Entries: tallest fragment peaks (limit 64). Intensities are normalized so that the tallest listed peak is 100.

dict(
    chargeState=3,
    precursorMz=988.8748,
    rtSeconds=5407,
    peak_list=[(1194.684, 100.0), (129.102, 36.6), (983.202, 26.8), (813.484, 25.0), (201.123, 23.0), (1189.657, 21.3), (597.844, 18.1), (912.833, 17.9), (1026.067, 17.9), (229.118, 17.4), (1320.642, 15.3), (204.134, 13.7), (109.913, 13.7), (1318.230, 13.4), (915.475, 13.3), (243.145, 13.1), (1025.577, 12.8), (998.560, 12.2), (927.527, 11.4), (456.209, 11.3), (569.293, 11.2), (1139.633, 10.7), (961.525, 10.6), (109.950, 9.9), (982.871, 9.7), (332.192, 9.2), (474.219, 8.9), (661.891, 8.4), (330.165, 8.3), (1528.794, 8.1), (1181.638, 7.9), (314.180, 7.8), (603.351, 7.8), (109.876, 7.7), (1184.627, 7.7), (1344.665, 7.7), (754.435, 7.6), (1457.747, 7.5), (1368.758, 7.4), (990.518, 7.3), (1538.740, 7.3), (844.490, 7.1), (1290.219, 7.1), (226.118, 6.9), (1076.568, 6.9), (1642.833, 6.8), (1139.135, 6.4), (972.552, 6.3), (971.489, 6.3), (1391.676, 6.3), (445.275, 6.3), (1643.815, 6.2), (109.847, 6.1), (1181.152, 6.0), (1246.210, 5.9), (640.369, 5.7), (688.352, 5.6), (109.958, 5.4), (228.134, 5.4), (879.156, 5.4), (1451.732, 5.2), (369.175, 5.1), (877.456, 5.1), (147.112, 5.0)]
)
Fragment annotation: 147.112: y1 +K, 204.134: y2 +G, 332.192: y3 +Q, 445.275: y4 +L, 603.351: y6 +SA, 813.484: y8 +PL, 927.527: y9 +N, 998.560: y10 +A, 1194.684: y12 +PV, 597.844: y12++, 661.891: y13++ +K, 754.435: y15++ +AN, 961.525: y19++, 1025.577: y20++ +K, 1139.135: y22++ +NI, 1189.657: y23++ +T, 1246.210: y24++ +I, 1318.230: y26++ +GS, 879.156: y26+++, 1368.758: y27++ +T, 912.833: y27+++, 229.118: b2 +DL, 330.165: b3 +T, 474.219: b5 +GS, 688.352: b7 +IT, 915.475: b9 +NI, 1344.665: b13, 1457.747: b14 +I, 1528.794: b15 +A, 1642.833: b16 +N, 1076.568: b21++, 1181.638: b23++ +PL, 129.102: y1-H2O, 314.180: y3-H2O, 1181.152: y23-NH3++, 369.175: b4-H2O, 456.209: b5-H2O, 569.293: b6-H2O, 877.456: b17-NH3++, 201.123: a2, 982.871: prec-H2O+++, 983.202: prec-NH3+++, 228.134: int NI, 243.145: int NK, 1139.633: y22++ isotope
Putative peptide: DLTGSITNIKGDEIANKPVANPLSALQGK
Confidence: 0.99
Also possible: none
Formula: C128H218N36O44
Calculated monoisotopic mass: 2963.5928 Da
Precursor error: +3.3 ppm
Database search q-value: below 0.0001
Residues the ladder does not order: D1-L2, G4-S5, N8-I9, G11-E13, P18-V19, P22-L23, S24-A25

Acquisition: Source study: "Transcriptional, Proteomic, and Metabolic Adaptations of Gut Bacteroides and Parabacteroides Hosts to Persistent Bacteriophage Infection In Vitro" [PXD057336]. Protease used: trypsin. MS2 spectra: HCD, acquired on Orbitrap Exploris 480.